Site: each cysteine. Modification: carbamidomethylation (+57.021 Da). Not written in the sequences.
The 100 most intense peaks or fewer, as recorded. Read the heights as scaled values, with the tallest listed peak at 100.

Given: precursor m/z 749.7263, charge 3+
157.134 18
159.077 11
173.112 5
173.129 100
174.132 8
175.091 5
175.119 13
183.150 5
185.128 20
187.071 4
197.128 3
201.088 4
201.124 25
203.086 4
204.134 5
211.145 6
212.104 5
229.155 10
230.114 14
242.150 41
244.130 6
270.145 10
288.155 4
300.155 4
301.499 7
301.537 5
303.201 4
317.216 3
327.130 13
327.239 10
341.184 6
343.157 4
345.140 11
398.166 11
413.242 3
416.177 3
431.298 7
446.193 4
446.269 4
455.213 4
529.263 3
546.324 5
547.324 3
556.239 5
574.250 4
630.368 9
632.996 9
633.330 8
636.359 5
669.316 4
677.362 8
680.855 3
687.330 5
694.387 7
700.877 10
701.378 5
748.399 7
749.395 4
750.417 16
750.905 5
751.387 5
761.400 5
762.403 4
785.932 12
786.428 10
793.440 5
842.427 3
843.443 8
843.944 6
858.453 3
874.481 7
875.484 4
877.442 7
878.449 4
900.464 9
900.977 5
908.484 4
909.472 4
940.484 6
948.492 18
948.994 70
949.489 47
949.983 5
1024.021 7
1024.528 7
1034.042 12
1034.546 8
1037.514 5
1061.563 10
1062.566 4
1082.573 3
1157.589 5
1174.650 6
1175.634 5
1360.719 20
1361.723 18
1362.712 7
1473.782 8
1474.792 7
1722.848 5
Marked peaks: 204.134 is y2, 303.201 is y3, 431.298 is y4, 546.324 is y5, 677.362 is y6, 877.442 is y8, 948.492 is y9, 1061.563 is y10, 1174.650 is y11, 1360.719 is y13, 680.855 is y13++, 1473.782 is y14, 909.472 is y17++, 1024.021 is y20++, 201.124 is b2, 288.155 is b3, 843.443 is y16-NH3++, 900.464 is y17-H2O++, 270.145 is b3-H2O, 341.184 is b4-H2O, 173.129 is a2, 212.104 is SAA-H2O internal, 230.114 is SAA internal, 300.155 is IGE internal, 327.130 is DTQ-H2O internal, 345.140 is DTQ internal, 413.242 is IGEL internal, 416.177 is ADTQ internal, 174.132 is a2 13C, 547.324 is y5 13C, 843.944 is y16-NH3++ 13C, 878.449 is y8 13C, 1024.528 is y20++ 13C, 1062.566 is y10 13C, 1361.723 is y13 13C, 1474.792 is y14 13C
Sequence: SISAADTQIGELIAEAMDKVGK [0.99]
Mods: none
Calculated mass: 2246.1464 Da
Error: +4.7 ppm
Bond coverage: 14 of 21
Observed mass: 2246.157 Da
Specificity: one end was not made by the enzyme

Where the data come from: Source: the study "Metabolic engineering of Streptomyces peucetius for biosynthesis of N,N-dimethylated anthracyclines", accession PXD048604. The sample under study is from Streptomyces peucetius subsp. caesius. The enzyme used for digestion was trypsin. How were the spectra acquired? On Q Exactive HF, using HCD.